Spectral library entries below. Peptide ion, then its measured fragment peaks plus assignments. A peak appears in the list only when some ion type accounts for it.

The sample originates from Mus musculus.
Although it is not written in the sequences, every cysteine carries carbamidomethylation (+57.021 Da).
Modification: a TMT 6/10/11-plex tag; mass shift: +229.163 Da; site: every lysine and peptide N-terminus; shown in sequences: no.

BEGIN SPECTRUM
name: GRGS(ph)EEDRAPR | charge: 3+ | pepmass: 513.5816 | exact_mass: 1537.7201
mz | Abundance [%] | ion
--- | --- | ---
112.09 | 17 | immonium R-NH3
157.11 | 11 | y1-H2O
175.12 | 28 | y1
222.15 | 11 | b2++
230.17 | 34 | whole tag
250.16 | 43 | y4++
255.15 | 19 | y2-NH3
272.17 | 22 | y2
285.17 | 14 | b4-H3PO4++
307.67 | 37 | y5++
343.21 | 31 | y3
363.19 | 11 | y6-H2O++
372.19 | 14 | y6++
471.73 | 33 | b7-H3PO4++
480.92 | 80 | precursor-H3PO4+++
481.26 | 100 | precursor-H3PO4+++ iso1
482.28 | 17 | y4-NH3
499.31 | 12 | y4
597.31 | 10 | y5-NH3
942.45 | 12 | b7-H3PO4
END SPECTRUM
Posterior probability: 99%

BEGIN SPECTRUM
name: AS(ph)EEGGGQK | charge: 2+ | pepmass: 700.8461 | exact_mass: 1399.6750
mz | Abundance [%] | ion
--- | --- | ---
230.17 | 100 | whole tag
273.21 | 21 | a1
301.21 | 22 | b1
370.23 | 24 | b2-H3PO4
376.28 | 23 | y1
499.27 | 13 | b3-H3PO4
504.34 | 5 | y2
561.36 | 8 | y3
618.38 | 8 | y4
628.32 | 8 | b4-H3PO4
651.86 | 51 | precursor-H3PO4++
675.40 | 23 | y5
685.34 | 4 | b5-H3PO4
742.36 | 4 | b6-H3PO4
786.43 | 5 | y6-H2O
799.38 | 5 | b7-H3PO4
804.44 | 11 | y6
915.48 | 4 | y7-H2O
927.44 | 6 | b8-H3PO4
933.49 | 6 | y7
1002.51 | 12 | y8-H3PO4
END SPECTRUM
Posterior probability: 99%

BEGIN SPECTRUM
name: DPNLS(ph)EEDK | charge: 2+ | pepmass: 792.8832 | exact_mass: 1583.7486
mz | Abundance [%] | ion
--- | --- | ---
212.10 | 10 | int. PN
230.17 | 100 | whole tag
325.19 | 4 | int. PNL
345.20 | 95 | b1
376.28 | 51 | y1
442.25 | 3 | b2
491.30 | 12 | y2
528.30 | 7 | a3
556.29 | 16 | b3
602.34 | 3 | y3-H2O
620.35 | 11 | y3
641.38 | 11 | a4
669.38 | 6 | b4
731.38 | 3 | y4-H2O
738.40 | 6 | b5-H3PO4
743.90 | 25 | precursor-H3PO4++
749.39 | 6 | y4
818.41 | 13 | y5-H3PO4
867.44 | 4 | b6-H3PO4
931.50 | 9 | y6-H3PO4
996.49 | 3 | b7-H3PO4
1045.54 | 4 | y7-H3PO4
1111.51 | 9 | b8-H3PO4
1142.59 | 34 | y8-H3PO4
END SPECTRUM
Posterior probability: 99%